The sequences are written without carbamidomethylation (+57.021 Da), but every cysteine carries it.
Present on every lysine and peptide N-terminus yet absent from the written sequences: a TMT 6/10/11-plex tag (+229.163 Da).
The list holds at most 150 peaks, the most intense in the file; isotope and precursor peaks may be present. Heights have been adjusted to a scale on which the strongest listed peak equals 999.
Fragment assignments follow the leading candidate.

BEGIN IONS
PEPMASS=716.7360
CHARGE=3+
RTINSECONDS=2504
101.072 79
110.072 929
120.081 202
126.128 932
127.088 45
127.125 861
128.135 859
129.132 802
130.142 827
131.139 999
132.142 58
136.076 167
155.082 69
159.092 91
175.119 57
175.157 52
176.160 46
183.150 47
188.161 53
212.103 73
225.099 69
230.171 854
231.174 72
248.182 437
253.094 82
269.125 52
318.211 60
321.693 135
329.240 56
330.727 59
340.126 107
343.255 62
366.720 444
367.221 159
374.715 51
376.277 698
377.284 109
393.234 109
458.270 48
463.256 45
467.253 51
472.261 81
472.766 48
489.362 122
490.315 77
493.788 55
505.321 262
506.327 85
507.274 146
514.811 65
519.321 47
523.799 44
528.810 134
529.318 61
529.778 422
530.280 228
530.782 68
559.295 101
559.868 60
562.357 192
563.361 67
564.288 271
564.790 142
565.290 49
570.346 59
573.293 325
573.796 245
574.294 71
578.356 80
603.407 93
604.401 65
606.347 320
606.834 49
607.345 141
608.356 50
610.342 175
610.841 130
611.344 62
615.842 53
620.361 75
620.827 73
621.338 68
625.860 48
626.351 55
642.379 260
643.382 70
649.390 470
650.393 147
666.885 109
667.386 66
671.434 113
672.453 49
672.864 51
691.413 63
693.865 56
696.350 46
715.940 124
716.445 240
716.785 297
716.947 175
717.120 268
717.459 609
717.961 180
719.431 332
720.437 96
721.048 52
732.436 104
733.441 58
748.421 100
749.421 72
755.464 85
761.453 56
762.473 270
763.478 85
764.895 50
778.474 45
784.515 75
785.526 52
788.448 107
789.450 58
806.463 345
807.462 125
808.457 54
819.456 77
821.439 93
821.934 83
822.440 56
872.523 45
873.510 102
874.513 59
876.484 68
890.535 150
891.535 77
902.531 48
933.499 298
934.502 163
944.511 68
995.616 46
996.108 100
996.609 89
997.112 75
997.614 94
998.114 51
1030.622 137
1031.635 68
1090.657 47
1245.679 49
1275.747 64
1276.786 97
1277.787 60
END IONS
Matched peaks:
ion	m/z
Q immonium	101.072
H immonium	110.072
tag reporter	126.128
tag reporter	127.125
tag reporter	128.135
tag reporter	129.132
tag reporter	130.142
tag reporter	131.139
tag reporter iso1	132.142
Y immonium	136.076
W immonium	159.092
int SH	225.099
tag ion	230.171
tag ion iso1	231.174
int HD	253.094
int SHD	340.126
y1+	376.277
y1+ iso1	377.284
b1+	393.234
b6-H2O++	463.256
b6++	472.261
b6++ iso1	472.766
b2+	507.274
b7++	529.778
b7++ iso1	530.280
b7++ iso2	530.782
y2+	562.357
y2+ iso1	563.361
b8-H2O++	564.288
b8-H2O++ iso1	564.790
b8-H2O++ iso2	565.290
b8++	573.293
b8++ iso1	573.796
b8++ iso2	574.294
a3+	578.356
b3+	606.347
b3+ iso1	607.345
b9-H2O++	620.827
y3+	649.390
y3+ iso1	650.393
b10++	693.865
b4+	719.431
b4+ iso1	720.437
y4+	762.473
y4+ iso1	763.478
a5+	778.474
b5-H2O+	788.448
b5-H2O+ iso1	789.450
b5+	806.463
b5+ iso1	807.462
y5-H2O+	872.523
y5-NH3+	873.510
y5-NH3+ iso1	874.513
y5+	890.535
y5+ iso1	891.535
y7+	1090.657
ID: YNVISHDSIQISWK
Probability correct: 0.99
PTMs: only the fixed ones
Elemental formula: C93[13C]8H156N22[15N]2O27
Calculated mass: 2147.1781 Da
Precursor mass error: +3.8 ppm
Intensity explained: 60%
Bond coverage: 13 of 13
Source protein: Collagen alpha-1(XIV) chain (COL14A1, Q05707)
Protein positions: 38-51
Taxon: Homo sapiens
Stretches of unproven order: none

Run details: Taxon: Homo sapiens. Conditions of this sample: run type: fraction series; material: synovial tissue; mixed groups: rheumatoid arthritis pools and osteoarthritis pools; extract: high pH reversed-phase peptide fraction. The sample was digested using trypsin. Instrument: Q Exactive; fragmentation: HCD.